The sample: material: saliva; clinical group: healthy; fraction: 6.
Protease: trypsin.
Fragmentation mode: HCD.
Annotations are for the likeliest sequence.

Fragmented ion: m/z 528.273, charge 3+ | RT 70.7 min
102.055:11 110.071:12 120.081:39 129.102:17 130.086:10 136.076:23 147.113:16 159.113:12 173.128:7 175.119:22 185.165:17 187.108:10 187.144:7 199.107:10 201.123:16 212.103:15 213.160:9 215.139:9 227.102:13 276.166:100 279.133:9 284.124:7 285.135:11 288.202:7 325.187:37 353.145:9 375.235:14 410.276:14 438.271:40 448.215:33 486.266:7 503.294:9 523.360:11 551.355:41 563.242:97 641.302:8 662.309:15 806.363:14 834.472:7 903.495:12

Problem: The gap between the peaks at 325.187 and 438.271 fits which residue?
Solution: Gap of 113.084 observed, consistent with residue mass 113.084 for leucine or isoleucine (L/I).

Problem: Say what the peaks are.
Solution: {"175.119": "y1", "276.166": "y2", "448.215": "y4", "563.242": "y5", "662.309": "y6", "806.363": "y8", "325.187": "b3", "438.271": "b4", "551.355": "b5", "834.472": "b8", "903.495": "b9-H2O", "410.276": "a4", "523.360": "a5", "159.113": "int(SV-CO)", "187.108": "int(SV)", "199.107": "int(PE-CO)", "212.103": "int(PN)", "227.102": "int(PE)", "284.124": "int(PEG)", "102.055": "imm E"}

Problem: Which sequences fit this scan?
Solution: IPNLLPEGSVDGDTR
Confidence: 0.99
Also possible: none found